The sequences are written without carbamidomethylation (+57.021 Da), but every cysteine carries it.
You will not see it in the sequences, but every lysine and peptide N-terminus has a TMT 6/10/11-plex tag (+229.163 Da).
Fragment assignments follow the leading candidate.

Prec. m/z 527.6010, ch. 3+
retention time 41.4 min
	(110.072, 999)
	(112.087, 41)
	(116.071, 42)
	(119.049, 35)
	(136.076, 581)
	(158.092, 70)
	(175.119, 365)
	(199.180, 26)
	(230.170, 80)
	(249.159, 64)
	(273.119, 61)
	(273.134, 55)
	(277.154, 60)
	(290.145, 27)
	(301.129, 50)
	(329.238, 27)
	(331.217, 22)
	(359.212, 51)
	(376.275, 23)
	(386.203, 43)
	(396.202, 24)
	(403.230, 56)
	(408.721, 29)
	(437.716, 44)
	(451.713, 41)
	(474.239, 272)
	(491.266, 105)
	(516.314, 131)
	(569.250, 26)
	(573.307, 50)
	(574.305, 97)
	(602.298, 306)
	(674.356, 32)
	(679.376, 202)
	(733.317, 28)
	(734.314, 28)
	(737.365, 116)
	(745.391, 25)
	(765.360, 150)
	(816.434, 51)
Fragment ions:
175.119  y1+
290.145  y2+
403.230  y3+
516.314  y4+
679.376  y5+
816.434  y6+
408.721  y6++
359.212  b1+
474.239  b2+
602.298  b3+
765.360  b4+
451.713  b5++
158.092  y1-NH3+
273.119  y2-NH3+
386.203  y3-NH3+
331.217  a1+
574.305  a3+
737.365  a4+
249.159  int. YL-CO
273.134  int. YH-CO
277.154  int. YL
301.129  int. YH
110.072  immonium H
112.087  immonium R-NH3
136.076  immonium Y
230.170  tag ion
Top candidate: EDQYHYLLDR [almost certain]
Mods: only the fixed ones | Monoisotopic mass: 1579.7834 Da | Error: -1.4 ppm | Share of listed intensity explained: 89% | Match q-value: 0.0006 | Source protein: Plasma serine protease inhibitor (SERPINA5, P05154) | Location: 239-248 | Taxon: Homo sapiens

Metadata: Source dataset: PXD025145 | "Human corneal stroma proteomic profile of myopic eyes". Organism of origin: Homo sapiens. Experimental condition: run type: fraction series; material: corneal stroma tissue (surgical lenticule); clinical group: myopia; tmt channels: low myopia (3 pools) and high myopia (3 pools); fraction: fraction 2. For digestion, trypsin was used. Data were collected with HCD fragmentation on Q Exactive.